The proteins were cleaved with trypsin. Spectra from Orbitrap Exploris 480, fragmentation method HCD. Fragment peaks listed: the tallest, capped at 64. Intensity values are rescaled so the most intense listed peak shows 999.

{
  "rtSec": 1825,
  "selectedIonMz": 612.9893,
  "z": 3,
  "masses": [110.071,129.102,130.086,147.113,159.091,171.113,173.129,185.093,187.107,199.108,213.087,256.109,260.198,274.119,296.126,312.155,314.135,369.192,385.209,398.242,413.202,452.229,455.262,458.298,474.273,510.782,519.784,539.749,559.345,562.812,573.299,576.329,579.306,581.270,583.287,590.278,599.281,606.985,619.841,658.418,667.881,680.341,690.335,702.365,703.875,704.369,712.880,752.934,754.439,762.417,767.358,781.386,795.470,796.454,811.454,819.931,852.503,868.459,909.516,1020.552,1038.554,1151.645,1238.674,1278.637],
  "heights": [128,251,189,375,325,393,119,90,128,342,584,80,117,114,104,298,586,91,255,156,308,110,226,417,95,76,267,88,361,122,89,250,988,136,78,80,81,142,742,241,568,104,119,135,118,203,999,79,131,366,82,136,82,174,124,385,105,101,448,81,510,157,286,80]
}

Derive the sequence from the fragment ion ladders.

The uncharged mass of the precursor at m/z 612.9893 (3+) is 1835.946 Da.

y series, C-terminal residue first, counted from water plus a proton (19.018):
y1 147.113: +128.095 = K
y2 260.198: +113.085 = L/I
y4 458.298: +198.100 = a gap consistent with P + T
y5 559.345: +101.047 = T
y6 658.418: +99.073 = V
y7 795.470: +137.052 = H
y8 852.503: +57.033 = G
y9 909.516: +57.013 = G
y10 1038.554: +129.038 = E
y11 1151.645: +113.091 = L/I
y12 1238.674: +87.029 = S
The last y ion falls 598.28 short of MH+, which corresponds to an unread stretch

Start at 1.007 (a proton) and follow the b series from the N-terminus:
b2 199.108: +198.101 = a gap consistent with P + T
b3 314.135: +115.027 = D
b4 413.202: +99.067 = V
b5 599.281: +186.079 = W

Putting the steps together: <198.101>DVWSLEGGHVT<198.100>LK. This is not a full sequence. Read L as L or I.

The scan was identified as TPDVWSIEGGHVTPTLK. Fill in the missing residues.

- TP: calculated 198.100, observed 198.101
- PT: calculated 198.100, observed 198.100
Whole peptide: calculated 1835.942 Da, measured 1835.946.

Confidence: 99%
Fragment annotation:
110.071	Imm-H
129.102	y1-H2O
130.086	y1-NH3
147.113	y1
159.091	Imm-W
171.113	a2
185.093	int PD-CO
199.108	b2
213.087	int PD
256.109	int WS-H2O
260.198	y2
274.119	int WS
296.126	b3-H2O
312.155	int PDV
314.135	b3
385.209	a4
398.242	y7++
413.202	b4
455.262	y9++
458.298	y4
510.782	y10-H2O++
519.784	y10++
559.345	y5
576.329	y11++
579.306	y16+++
581.270	b5-H2O
590.278	b11++
599.281	b5
606.985	precursor-H2O+++
619.841	y12++
658.418	y6
690.335	b13++
703.875	y13-H2O++
704.369	y13-NH3++
712.880	y13++
762.417	y14++
781.386	b7-H2O
795.470	y7
819.931	y15++
852.503	y8
868.459	y16++
909.516	y9
1020.552	y10-H2O
1038.554	y10
1151.645	y11
1238.674	y12